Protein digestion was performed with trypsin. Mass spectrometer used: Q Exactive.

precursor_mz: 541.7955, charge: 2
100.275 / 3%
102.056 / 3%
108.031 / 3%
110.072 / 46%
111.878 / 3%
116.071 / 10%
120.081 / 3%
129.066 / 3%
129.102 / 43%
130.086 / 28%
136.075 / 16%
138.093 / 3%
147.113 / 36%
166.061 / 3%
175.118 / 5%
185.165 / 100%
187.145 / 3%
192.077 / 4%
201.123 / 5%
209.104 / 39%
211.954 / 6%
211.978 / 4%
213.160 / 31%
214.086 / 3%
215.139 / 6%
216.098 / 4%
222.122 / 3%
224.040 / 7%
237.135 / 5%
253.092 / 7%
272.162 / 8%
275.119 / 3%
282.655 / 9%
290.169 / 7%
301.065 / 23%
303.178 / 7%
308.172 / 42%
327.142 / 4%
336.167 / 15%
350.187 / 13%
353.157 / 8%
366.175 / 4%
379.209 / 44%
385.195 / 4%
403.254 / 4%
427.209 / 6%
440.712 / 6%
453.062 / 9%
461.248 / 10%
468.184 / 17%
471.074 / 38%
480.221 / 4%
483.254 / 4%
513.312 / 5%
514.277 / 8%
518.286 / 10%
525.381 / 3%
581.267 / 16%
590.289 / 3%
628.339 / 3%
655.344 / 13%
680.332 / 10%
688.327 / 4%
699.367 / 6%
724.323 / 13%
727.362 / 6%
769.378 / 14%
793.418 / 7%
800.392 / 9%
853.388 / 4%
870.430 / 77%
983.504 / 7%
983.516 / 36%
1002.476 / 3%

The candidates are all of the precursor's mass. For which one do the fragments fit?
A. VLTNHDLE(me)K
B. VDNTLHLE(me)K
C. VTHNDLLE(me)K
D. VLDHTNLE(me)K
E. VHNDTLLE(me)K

(A)

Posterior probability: 90%
Assignments: 185.165 (a2), 870.430 (y7), 110.072 (H immonium), 129.102 (y1-H2O), 983.516 (y8), 147.113 (y1), 213.160 (b2), 130.086 (y1-NH3), 468.184 (TNHD internal), 769.378 (y6), 655.344 (y5), 680.332 (b6), 518.286 (y4), 272.162 (y2-H2O), 353.157 (TNH internal), 290.169 (y2), 253.092 (HD internal), 793.418 (b7), 215.139 (LT internal), 427.209 (y7-NH3++), 216.098 (TN internal), 366.175 (HDL internal), 403.254 (y3), 483.254 (y8-H2O++), 480.221 (NHDL internal), 385.195 (y6++), 187.145 (LT-CO internal)